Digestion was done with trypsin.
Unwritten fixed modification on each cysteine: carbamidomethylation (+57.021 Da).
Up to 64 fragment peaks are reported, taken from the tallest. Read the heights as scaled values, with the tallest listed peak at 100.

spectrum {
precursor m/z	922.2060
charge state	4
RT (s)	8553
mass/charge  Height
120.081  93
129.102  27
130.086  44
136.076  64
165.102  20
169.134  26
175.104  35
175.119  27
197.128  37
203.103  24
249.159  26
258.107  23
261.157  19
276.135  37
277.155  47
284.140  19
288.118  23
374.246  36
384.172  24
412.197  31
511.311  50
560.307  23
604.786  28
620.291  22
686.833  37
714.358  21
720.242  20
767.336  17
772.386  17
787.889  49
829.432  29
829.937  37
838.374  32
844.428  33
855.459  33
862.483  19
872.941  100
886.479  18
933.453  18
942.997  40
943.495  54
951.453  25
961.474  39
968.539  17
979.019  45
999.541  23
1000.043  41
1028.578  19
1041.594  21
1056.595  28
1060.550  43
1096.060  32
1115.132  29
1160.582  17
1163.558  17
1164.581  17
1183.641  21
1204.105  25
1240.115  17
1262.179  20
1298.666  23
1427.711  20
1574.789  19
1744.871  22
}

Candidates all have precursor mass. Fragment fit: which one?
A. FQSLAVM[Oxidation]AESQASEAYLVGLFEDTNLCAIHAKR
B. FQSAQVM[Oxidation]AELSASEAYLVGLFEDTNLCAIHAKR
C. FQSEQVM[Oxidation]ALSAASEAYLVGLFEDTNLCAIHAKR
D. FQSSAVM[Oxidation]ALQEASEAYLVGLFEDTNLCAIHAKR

Choose D, FQSSAVM[Oxidation]ALQEASEAYLVGLFEDTNLCAIHAKR. Matched b and y ions by option: 20 for A, 20 for B, 20 for C and 23 for D.

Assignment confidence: 99%
Annotated peaks: 120.081 [immonium F], 136.076 [immonium Y], 175.119 [y1], 249.159 [int(YL-CO)], 258.107 [int(QE)], 261.157 [int(LF)], 276.135 [b2], 277.155 [int(YL)], 288.118 [int(EAS)], 374.246 [y3], 511.311 [y4], 714.358 [y12 2+], 767.336 [b7], 787.889 [y13 2+], 838.374 [b8], 844.428 [y14 2+], 855.459 [y7], 872.941 [y15 2+], 933.453 [b9-H2O], 951.453 [b9], 968.539 [y8], 979.019 [y17 2+], 1060.550 [y18 2+], 1096.060 [y19 2+], 1160.582 [y20 2+], 1183.641 [y10], 1204.105 [y21 2+], 1298.666 [y11], 1427.711 [y12], 1574.789 [y13], 1744.871 [y15]